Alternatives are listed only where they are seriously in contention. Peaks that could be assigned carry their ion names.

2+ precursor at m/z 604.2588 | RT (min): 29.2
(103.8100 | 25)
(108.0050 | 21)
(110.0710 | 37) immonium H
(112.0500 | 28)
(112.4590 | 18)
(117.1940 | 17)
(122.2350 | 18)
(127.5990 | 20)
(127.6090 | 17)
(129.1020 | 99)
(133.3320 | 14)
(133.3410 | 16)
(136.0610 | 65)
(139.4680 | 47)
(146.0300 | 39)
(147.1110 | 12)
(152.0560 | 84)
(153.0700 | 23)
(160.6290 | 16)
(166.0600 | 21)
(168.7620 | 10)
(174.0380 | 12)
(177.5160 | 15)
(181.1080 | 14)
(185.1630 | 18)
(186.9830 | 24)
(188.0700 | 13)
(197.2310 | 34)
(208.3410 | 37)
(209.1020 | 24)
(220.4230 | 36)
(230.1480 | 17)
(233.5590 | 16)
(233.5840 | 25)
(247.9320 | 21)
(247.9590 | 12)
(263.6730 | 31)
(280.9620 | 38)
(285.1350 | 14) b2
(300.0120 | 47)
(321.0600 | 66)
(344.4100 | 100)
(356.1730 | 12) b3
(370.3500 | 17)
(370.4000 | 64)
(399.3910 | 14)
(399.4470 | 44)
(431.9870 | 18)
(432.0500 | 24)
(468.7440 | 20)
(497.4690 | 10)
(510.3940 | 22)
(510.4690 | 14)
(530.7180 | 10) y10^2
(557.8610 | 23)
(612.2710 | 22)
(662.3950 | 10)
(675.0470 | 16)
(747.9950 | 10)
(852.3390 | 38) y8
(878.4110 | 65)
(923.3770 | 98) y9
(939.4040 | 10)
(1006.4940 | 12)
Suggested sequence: FHAGANVGC[Cysteinyl]GR (prob. 0.35)

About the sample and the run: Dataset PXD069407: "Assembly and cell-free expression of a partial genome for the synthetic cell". Protease used: trypsin. Recorded on Q Exactive.